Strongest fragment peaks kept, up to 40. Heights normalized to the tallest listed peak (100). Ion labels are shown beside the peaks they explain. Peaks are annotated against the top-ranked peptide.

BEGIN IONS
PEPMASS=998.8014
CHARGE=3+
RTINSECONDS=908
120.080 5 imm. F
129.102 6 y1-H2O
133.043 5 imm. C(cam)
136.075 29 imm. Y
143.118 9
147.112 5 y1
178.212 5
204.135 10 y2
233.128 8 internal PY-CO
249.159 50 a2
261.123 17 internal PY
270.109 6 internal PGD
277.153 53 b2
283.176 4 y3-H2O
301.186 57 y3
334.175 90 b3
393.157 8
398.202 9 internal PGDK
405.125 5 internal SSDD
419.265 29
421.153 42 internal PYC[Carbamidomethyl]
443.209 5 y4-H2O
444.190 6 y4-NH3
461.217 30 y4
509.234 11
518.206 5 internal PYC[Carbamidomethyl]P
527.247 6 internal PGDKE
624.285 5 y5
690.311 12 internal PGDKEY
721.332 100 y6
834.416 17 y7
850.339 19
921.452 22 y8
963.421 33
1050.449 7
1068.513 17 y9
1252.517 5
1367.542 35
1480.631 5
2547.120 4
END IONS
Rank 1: YLGIPGDKEYC[Carbamidomethyl]ISSDDLFSLPYC[Carbamidomethyl]PGK
Confidence: good
Mods: carbamidomethylation on C11 and carbamidomethylation on C23
Elemental formula: C135H200N30O43S2
Calculated monoisotopic mass: 2993.3827 Da
Matched intensity: 79%
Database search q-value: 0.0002

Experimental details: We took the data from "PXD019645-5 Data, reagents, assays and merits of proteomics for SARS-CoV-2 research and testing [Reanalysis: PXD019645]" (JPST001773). Proteins were proteolysed with trypsin. The instrument was Orbitrap Fusion Lumos.